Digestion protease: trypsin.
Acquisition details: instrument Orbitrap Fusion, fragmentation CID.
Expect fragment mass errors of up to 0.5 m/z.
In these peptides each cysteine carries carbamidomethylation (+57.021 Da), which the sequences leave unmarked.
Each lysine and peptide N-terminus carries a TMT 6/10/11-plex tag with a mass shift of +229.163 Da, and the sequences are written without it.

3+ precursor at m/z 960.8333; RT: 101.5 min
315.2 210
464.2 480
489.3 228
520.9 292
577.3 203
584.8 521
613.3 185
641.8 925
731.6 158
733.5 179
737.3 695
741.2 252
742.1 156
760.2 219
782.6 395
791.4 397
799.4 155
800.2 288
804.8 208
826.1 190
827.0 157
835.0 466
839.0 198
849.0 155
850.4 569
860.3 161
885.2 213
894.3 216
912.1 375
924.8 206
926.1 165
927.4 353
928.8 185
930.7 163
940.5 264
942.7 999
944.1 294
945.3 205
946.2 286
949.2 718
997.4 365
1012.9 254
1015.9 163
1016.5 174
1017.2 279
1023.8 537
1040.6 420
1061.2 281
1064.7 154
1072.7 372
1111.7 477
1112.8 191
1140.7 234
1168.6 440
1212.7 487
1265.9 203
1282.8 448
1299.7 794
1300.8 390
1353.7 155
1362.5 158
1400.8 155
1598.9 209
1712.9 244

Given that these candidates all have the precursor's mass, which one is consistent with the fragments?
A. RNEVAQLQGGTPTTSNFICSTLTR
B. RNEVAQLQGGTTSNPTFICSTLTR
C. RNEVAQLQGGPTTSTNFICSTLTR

C

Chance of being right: 0.99
Ions assigned: 315.2 b3++ | 464.2 b6++ | 520.9 b7++ | 577.3 y5 | 584.8 b8++ | 613.3 b9++ | 641.8 b10++ | 737.3 y6 | 741.2 b12++ | 782.6 b13-H2O++ or b5-NH3 | 791.4 b13++ | 799.4 b5 | 800.2 y14++ | 826.1 b14-H2O++ | 835.0 b14++ | 850.4 y7 | 927.4 b6 | 942.7 b16++ | 997.4 y8 | 1015.9 b17++ | 1040.6 b7 | 1072.7 b18++ | 1111.7 y9 | 1112.8 y9 13C | 1140.7 a8 | 1168.6 b8 | 1212.7 y10 | 1282.8 b10 | 1299.7 y11 | 1300.8 y11 13C | 1353.7 b23++ | 1400.8 y12 | 1598.9 y14 | 1712.9 y16